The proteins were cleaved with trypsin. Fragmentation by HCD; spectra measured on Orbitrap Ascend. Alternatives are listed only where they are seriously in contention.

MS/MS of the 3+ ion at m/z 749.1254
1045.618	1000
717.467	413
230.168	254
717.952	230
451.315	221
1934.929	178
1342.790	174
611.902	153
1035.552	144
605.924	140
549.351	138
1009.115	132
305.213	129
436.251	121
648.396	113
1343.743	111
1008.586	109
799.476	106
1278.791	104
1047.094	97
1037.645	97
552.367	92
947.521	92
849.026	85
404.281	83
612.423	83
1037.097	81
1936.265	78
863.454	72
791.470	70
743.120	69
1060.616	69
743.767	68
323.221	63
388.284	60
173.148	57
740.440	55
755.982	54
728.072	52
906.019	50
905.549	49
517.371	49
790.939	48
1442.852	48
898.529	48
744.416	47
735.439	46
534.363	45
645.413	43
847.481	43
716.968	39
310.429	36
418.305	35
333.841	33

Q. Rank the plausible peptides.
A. (+304.21)-MLVSGAGDIK(+304.21)LTK(+304.21), 0.99

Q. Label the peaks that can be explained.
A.
  451.315 y1
  1035.552 b8
  605.924 y5++
  305.213 whole tag
  436.251 b1
  648.396 b3
  552.367 y2
  849.026 y11++
  743.120 precursor-H2O+++
  755.982 y9++
  735.439 b4
  534.363 y2-H2O

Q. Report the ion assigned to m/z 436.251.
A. The signal at m/z 436.251 corresponds to b1, namely the first residue (M), charge 1+.

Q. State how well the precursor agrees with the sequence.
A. From the calculated m/z, 749.1305, an error of -6.8 ppm follows.

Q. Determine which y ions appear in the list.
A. y1, y2, y5, y9 and y11.

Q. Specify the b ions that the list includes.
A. b1, b3, b4 and b8.